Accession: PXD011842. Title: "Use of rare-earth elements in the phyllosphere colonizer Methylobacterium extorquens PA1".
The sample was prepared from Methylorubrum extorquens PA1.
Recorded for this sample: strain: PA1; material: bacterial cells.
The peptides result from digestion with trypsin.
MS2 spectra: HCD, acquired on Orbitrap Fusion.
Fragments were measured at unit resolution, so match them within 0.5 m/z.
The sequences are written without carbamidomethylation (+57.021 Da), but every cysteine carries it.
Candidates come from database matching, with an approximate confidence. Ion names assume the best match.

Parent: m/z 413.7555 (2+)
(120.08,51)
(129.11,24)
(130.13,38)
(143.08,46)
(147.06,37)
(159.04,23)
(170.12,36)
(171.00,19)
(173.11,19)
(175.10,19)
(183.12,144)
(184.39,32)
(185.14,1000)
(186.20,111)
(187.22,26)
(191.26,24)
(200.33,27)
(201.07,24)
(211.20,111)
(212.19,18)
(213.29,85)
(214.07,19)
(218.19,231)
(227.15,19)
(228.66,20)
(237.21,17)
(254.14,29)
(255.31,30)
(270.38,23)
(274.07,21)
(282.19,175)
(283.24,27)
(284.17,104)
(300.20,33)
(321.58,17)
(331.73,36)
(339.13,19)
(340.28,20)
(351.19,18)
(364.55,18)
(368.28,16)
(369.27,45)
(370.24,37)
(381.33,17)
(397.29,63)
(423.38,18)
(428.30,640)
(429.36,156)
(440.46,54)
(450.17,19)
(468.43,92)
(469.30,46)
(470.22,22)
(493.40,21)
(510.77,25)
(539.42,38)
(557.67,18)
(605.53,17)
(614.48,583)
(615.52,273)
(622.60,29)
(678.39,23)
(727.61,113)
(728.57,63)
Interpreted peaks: y1-H2O 129.11; y1-NH3 130.13; y1 147.06; a2 185.14; b2 213.29; y2 218.19; y4 428.30; y4 isotope 429.36; a5 468.43; y5-H2O 539.42; y6 614.48; y6 isotope 615.52; y7 727.61; y7 isotope 728.57
Ranking:
1. VIGEPIAK (99%)
Calculated monoisotopic mass: 825.4960 Da
Error: +0.5 ppm
Intensity explained: 65%
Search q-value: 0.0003
Observed mass: 825.496 Da
Residues whose order the peaks leave open: G3-E4, P5-I6